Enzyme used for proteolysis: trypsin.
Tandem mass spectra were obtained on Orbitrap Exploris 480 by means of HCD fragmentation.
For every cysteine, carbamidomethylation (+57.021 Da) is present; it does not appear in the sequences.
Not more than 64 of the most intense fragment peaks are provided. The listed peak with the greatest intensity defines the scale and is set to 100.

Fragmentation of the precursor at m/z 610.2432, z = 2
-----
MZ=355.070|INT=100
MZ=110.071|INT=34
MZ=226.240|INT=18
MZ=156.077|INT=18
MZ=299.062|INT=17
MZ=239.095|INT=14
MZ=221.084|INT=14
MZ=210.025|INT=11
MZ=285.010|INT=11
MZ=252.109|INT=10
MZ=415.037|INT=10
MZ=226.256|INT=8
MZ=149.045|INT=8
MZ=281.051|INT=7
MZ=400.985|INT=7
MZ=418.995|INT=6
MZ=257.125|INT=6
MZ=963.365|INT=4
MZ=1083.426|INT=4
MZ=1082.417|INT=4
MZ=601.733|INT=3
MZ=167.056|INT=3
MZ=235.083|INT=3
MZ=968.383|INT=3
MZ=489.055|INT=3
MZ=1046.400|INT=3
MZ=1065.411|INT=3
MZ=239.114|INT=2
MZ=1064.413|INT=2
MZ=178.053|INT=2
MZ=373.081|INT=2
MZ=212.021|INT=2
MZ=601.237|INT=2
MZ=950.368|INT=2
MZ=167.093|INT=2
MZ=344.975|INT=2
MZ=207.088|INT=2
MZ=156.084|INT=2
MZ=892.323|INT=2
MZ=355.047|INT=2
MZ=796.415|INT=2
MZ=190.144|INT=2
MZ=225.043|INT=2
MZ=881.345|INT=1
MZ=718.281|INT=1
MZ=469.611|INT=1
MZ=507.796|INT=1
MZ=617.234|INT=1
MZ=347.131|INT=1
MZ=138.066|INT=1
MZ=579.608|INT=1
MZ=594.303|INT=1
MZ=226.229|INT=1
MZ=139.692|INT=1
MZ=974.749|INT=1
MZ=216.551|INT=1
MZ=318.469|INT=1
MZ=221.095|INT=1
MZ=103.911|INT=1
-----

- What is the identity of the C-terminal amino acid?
  The residue is histidine (H).

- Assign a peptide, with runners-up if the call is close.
  HNSYTCEATH
Confidence in the match: 99%
Runners-up: none

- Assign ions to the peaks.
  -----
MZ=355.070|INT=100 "unknown"
MZ=110.071|INT=34 "H immonium"
MZ=226.240|INT=18 "unknown"
MZ=156.077|INT=18 "y1"
MZ=299.062|INT=17 "unknown"
MZ=239.095|INT=14 "unknown"
MZ=221.084|INT=14 "unknown"
MZ=210.025|INT=11 "unknown"
MZ=285.010|INT=11 "unknown"
MZ=252.109|INT=10 "b2"
MZ=415.037|INT=10 "unknown"
MZ=226.256|INT=8 "unknown"
MZ=149.045|INT=8 "unknown"
MZ=281.051|INT=7 "unknown"
MZ=400.985|INT=7 "unknown"
MZ=418.995|INT=6 "unknown"
MZ=257.125|INT=6 "y2"
MZ=963.365|INT=4 "b8"
MZ=1083.426|INT=4 "y9+i"
MZ=1082.417|INT=4 "y9"
MZ=601.733|INT=3 "parent-17(2+)"
MZ=167.056|INT=3 "unknown"
MZ=235.083|INT=3 "b2-17"
MZ=968.383|INT=3 "y8"
MZ=489.055|INT=3 "unknown"
MZ=1046.400|INT=3 "b9-18"
MZ=1065.411|INT=3 "b9+i"
MZ=239.114|INT=2 "y2-18"
MZ=1064.413|INT=2 "b9"
MZ=178.053|INT=2 "unknown"
MZ=373.081|INT=2 "unknown"
MZ=212.021|INT=2 "unknown"
MZ=601.237|INT=2 "parent-18(2+)"
MZ=950.368|INT=2 "y8-18"
MZ=167.093|INT=2 "unknown"
MZ=344.975|INT=2 "unknown"
MZ=207.088|INT=2 "unknown"
MZ=156.084|INT=2 "unknown"
MZ=892.323|INT=2 "b7"
MZ=355.047|INT=2 "unknown"
MZ=796.415|INT=2 "unknown"
MZ=190.144|INT=2 "unknown"
MZ=225.043|INT=2 "unknown"
MZ=881.345|INT=1 "y7"
MZ=718.281|INT=1 "y6"
MZ=469.611|INT=1 "unknown"
MZ=507.796|INT=1 "unknown"
MZ=617.234|INT=1 "y5"
MZ=347.131|INT=1 "unknown"
MZ=138.066|INT=1 "y1-18"
MZ=579.608|INT=1 "unknown"
MZ=594.303|INT=1 "unknown"
MZ=226.229|INT=1 "unknown"
MZ=139.692|INT=1 "unknown"
MZ=974.749|INT=1 "unknown"
MZ=216.551|INT=1 "unknown"
MZ=318.469|INT=1 "unknown"
MZ=221.095|INT=1 "unknown"
MZ=103.911|INT=1 "unknown"
-----

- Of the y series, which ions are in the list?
  y1, y2, y5, y6, y7, y8 and y9.

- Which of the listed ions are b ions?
  b2, b7, b8 and b9.